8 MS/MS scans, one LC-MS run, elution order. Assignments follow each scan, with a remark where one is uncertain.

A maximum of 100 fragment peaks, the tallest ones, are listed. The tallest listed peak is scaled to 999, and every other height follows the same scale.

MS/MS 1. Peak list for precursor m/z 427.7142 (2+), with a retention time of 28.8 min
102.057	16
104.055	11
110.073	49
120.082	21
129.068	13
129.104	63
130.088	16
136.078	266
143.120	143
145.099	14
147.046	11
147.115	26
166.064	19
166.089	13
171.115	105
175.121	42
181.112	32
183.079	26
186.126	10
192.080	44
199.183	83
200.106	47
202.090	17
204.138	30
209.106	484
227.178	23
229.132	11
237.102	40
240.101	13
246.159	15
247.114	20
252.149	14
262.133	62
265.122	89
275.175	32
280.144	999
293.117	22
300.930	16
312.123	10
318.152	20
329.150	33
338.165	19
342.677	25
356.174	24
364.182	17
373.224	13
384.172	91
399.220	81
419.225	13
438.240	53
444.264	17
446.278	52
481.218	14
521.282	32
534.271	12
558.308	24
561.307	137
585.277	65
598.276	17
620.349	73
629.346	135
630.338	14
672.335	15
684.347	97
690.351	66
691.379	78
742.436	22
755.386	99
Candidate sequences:
1. YEDSLAR isolated at M+1: likely
Peaks accounted for: 175.121 y1, 246.159 y2, 446.278 y4, 561.307 y5, 690.351 y6, 293.117 b2, 229.132 y2-NH3, 672.335 y6-H2O, 265.122 a2, 102.057 E immonium, 136.078 Y immonium

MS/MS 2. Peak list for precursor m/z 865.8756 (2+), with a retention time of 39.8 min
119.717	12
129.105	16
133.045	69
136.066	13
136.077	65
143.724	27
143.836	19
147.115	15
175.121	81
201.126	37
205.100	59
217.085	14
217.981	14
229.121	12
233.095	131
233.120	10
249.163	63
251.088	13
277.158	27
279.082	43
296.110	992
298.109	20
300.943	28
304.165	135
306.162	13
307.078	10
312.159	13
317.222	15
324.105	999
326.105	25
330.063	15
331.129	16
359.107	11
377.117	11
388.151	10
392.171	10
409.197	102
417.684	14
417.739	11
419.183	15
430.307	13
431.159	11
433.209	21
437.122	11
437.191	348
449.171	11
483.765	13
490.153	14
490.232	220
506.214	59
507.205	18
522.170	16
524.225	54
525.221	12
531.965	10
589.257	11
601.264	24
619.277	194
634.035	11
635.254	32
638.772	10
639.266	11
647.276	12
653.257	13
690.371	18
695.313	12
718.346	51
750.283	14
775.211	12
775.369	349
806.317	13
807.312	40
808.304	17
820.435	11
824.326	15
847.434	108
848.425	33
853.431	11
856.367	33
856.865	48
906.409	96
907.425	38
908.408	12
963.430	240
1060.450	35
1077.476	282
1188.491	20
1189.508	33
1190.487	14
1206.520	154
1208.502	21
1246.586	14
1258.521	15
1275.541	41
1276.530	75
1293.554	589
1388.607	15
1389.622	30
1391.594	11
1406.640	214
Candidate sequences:
1. C[Carbamidomethyl]YISENGMGVEGEER isolated at M+1: near certain
Monoisotopic mass: 1728.7083 Da | Bond coverage: 13 of 14
Peaks accounted for: 175.121 y1, 304.165 y2, 433.209 y3, 490.232 y4, 619.277 y5, 718.346 y6, 775.369 y7, 906.409 y8, 963.430 y9, 1077.476 y10, 1206.520 y11, 1293.554 y12, 647.276 y12²⁺, 1406.640 y13, 324.105 b2, 437.191 b3, 524.225 b4, 601.264 y5-H2O, 1060.450 y10-NH3, 1275.541 y12-H2O, 1276.530 y12-NH3, 638.772 y12-NH3²⁺, 1389.622 y13-NH3, 695.313 y13-NH3²⁺, 419.183 b3-H2O, 506.214 b4-H2O, 635.254 b5-H2O, 750.283 b6-NH3, 806.317 b7-H2O, 807.312 b7-NH3, 133.045 a1, 296.110 a2, 409.197 a3, 856.367 prec-H2O²⁺, 856.865 prec-NH3²⁺, 201.126 int(IS), 217.085 int(SE), 229.121 int(VE), 249.163 int(YI-CO), 277.158 int(YI), 331.129 int(SEN), 388.151 int(SENG), 136.077 Y immonium

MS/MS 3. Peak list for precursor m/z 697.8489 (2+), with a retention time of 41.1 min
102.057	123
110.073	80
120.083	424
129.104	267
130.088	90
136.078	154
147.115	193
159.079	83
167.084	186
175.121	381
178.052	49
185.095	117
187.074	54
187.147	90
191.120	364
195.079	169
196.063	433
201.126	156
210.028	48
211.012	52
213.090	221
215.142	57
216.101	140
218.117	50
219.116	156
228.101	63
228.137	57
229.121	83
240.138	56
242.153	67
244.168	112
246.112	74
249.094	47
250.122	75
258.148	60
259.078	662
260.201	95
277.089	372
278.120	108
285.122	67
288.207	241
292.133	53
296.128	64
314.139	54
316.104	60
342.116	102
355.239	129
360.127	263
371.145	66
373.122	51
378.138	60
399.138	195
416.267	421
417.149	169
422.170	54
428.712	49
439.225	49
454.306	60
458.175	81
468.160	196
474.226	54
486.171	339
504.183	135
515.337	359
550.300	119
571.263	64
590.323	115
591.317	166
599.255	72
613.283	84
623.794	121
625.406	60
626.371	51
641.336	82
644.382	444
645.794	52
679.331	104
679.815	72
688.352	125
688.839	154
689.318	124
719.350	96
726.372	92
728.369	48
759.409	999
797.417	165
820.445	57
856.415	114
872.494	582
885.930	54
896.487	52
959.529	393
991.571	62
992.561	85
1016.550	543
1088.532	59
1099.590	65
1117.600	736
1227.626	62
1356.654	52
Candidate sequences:
1. EM[Oxidation]TGSLDEVQIR isolated at M+1: near certain
Monoisotopic mass: 1392.6555 Da | Bond coverage: 10 of 11
Peaks accounted for: 175.121 y1, 288.207 y2, 416.267 y3, 515.337 y4, 644.382 y5, 759.409 y6, 872.494 y7, 959.529 y8, 1016.550 y9, 1117.600 y10, 277.089 b2, 378.138 b3, 626.371 y5-H2O, 1099.590 y10-H2O, 550.300 y10-H2O²⁺, 213.090 b2-CH4SO, 259.078 b2-H2O, 314.139 b3-CH4SO, 360.127 b3-H2O, 417.149 b4-H2O, 504.183 b5-H2O, 102.057 a1, 249.094 a2, 159.079 int(TG), 201.126 int(SL), 228.101 int(TGS-H2O), 228.137 int(VQ), 229.121 int(LD), 240.138 int(GSL-H2O), 242.153 int(QI), 246.112 int(TGS), 258.148 int(GSL)

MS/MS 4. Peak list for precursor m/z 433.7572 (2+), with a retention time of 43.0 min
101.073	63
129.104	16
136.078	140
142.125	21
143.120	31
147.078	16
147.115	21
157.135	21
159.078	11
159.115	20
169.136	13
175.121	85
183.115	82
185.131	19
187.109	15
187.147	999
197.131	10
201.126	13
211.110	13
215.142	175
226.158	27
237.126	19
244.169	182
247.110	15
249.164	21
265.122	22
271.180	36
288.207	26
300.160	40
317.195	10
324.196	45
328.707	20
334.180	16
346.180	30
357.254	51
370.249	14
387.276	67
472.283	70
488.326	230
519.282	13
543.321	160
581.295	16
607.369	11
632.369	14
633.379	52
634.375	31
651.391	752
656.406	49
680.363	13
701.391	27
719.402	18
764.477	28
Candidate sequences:
1. [Glu->pyro-Glu]-EVLADLPK: likely
Peaks accounted for: 147.115 y1, 244.169 y2, 357.254 y3, 472.283 y4, 543.321 y5, 656.406 y6, 328.707 y6²⁺, 211.110 b2, 324.196 b3, 129.104 y1-H2O, 226.158 y2-H2O, 183.115 a2

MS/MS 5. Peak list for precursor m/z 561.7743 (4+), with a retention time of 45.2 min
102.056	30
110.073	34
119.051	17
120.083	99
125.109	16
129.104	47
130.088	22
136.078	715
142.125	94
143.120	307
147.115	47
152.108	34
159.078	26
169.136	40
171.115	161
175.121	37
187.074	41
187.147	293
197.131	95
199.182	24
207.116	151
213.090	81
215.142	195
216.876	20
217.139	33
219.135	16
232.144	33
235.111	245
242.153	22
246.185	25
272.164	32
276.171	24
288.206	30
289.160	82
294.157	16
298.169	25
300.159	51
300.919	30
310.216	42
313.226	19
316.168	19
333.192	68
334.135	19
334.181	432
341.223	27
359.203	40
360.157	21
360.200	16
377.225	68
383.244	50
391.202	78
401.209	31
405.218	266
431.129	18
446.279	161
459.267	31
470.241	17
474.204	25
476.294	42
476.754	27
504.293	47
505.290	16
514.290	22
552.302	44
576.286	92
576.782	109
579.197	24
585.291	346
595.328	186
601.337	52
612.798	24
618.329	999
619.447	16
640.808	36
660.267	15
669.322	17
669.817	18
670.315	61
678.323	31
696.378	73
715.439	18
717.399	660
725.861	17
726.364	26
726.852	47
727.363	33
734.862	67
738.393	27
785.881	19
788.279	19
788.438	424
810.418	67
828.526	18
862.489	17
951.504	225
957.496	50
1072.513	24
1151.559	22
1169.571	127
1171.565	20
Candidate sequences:
1. QM[Oxidation]GDMVIIDDYAHHPSEIR isolated at M+1: toss-up
2. QMGDM[Oxidation]VIIDDYAHHPSEIR isolated at M+1: long shot
Peaks accounted for (best match): 175.121 y1, 288.206 y2, 601.337 y5, 738.393 y6, 316.168 y8³⁺, 612.798 y10²⁺, 670.315 y11²⁺, 726.852 y12²⁺, 579.197 b5, 431.129 b4-NH3, 102.056 E immonium, 110.073 H immonium, 136.078 Y immonium

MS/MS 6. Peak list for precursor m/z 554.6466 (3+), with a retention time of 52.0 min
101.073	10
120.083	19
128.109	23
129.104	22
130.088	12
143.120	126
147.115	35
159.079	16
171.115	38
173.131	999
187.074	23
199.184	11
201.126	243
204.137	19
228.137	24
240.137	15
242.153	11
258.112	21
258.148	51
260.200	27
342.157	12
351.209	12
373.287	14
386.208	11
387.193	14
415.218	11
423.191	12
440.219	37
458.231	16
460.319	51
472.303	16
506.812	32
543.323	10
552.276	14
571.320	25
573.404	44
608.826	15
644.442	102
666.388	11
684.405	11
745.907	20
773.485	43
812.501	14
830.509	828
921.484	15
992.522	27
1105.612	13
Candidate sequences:
1. GISAVQIAANAIHHMK isolated at M+1: very likely
Monoisotopic mass: 1659.8879 Da | Bond coverage: 8 of 15
Peaks accounted for: 147.115 y1, 415.218 y3, 552.276 y4, 921.484 y8, 992.522 y9, 1105.612 y10, 745.907 y14²⁺, 171.115 b2, 258.148 b3, 129.104 y1-H2O, 130.088 y1-NH3, 608.826 y11-NH3²⁺, 240.137 b3-H2O, 143.120 a2, 101.073 Q immonium

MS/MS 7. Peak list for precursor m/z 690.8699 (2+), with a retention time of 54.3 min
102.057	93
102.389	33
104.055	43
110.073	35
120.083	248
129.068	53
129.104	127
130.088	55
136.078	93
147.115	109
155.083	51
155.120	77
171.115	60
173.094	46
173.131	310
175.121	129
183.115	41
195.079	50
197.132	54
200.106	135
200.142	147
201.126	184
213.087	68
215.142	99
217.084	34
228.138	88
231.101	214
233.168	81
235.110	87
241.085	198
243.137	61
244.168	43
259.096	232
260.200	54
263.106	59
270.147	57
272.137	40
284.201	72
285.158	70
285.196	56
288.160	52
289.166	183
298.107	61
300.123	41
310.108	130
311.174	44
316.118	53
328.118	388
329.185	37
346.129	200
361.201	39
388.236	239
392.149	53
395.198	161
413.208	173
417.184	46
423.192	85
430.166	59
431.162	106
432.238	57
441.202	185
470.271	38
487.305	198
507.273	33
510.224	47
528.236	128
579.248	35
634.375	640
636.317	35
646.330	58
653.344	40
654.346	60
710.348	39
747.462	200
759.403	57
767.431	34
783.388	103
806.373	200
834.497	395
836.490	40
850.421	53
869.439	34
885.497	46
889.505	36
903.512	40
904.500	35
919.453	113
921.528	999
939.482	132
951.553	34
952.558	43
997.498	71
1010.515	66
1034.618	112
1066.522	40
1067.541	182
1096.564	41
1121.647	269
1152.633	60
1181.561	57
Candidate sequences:
1. EESISSIFVVNR isolated at M+1: near certain
Monoisotopic mass: 1378.7092 Da | Bond coverage: 10 of 11
Peaks accounted for: 175.121 y1, 289.166 y2, 388.236 y3, 487.305 y4, 634.375 y5, 747.462 y6, 834.497 y7, 921.528 y8, 1034.618 y9, 1121.647 y10, 259.096 b2, 346.129 b3, 272.137 y2-NH3, 903.512 y8-H2O, 904.500 y8-NH3, 241.085 b2-H2O, 328.118 b3-H2O, 441.202 b4-H2O, 528.236 b5-H2O, 102.057 a1, 231.101 a2, 173.131 int(SI-CO), 183.115 int(SI-H2O), 201.126 int(SI), 217.084 int(ES), 270.147 int(SIS-H2O), 288.160 int(SIS), 120.083 F immonium

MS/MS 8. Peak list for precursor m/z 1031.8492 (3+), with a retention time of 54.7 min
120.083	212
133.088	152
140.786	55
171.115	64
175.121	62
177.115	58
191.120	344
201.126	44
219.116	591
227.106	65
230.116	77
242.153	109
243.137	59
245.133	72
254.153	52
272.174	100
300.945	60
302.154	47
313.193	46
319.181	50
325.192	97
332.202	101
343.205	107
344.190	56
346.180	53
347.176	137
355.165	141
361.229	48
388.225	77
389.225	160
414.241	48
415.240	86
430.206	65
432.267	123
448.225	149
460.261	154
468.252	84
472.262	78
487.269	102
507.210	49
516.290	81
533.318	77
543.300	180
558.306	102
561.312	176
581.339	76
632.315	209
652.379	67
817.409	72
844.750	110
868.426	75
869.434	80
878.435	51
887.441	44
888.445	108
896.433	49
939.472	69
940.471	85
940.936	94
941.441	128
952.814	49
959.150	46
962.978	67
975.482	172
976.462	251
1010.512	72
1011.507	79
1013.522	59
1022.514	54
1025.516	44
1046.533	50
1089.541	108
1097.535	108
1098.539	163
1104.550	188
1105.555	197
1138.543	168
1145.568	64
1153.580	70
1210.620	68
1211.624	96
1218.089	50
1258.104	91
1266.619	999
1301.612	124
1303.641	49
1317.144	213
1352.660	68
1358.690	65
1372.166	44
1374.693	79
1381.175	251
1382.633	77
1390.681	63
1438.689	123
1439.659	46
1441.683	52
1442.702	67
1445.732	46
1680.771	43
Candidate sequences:
1. AFIGATPEQLLAAENQHYYSAC[Carbamidomethyl]VAGSAPR isolated at M+1: near certain
Monoisotopic mass: 3091.4822 Da | Bond coverage: 21 of 28
Peaks accounted for: 175.121 y1, 272.174 y2, 487.269 y5, 558.306 y6, 817.409 y8, 888.445 y9, 975.482 y10, 1138.543 y11, 1301.612 y12, 1438.689 y13, 1680.771 y15, 940.936 y17²⁺, 976.462 y18²⁺, 1089.541 y20²⁺, 1153.580 y21²⁺, 1218.089 y22²⁺, 1266.619 y23²⁺, 1317.144 y24²⁺, 1352.660 y25²⁺, 1381.175 y26²⁺, 219.116 b2, 332.202 b3, 389.225 b4, 460.261 b5, 561.312 b6, 1303.641 b24²⁺, 1258.104 y23-NH3²⁺, 1372.166 y26-H2O²⁺, 543.300 b6-H2O, 191.120 a2, 361.229 a4, 432.267 a5, 533.318 a6, 1025.516 prec-H2O³⁺, 171.115 int(IG), 227.106 int(PE), 230.116 int(GAT), 242.153 int(QL), 343.205 int(IGAT), 355.165 int(PEQ), 468.252 int(PEQL), 581.339 int(PEQLL), 652.379 int(PEQLLA), 120.083 F immonium, 941.441 y17²⁺ iso1

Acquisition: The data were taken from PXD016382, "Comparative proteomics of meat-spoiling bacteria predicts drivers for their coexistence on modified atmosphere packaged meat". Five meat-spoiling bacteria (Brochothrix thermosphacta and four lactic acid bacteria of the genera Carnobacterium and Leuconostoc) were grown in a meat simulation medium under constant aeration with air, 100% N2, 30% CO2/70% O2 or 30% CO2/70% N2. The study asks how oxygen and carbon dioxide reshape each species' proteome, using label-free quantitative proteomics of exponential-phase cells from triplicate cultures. Sample conditions: material: bacterial cells; medium: meat simulation medium; time: exponential growth phase. Protein cleavage by trypsin. How were the spectra acquired? On Q Exactive HF-X, using HCD.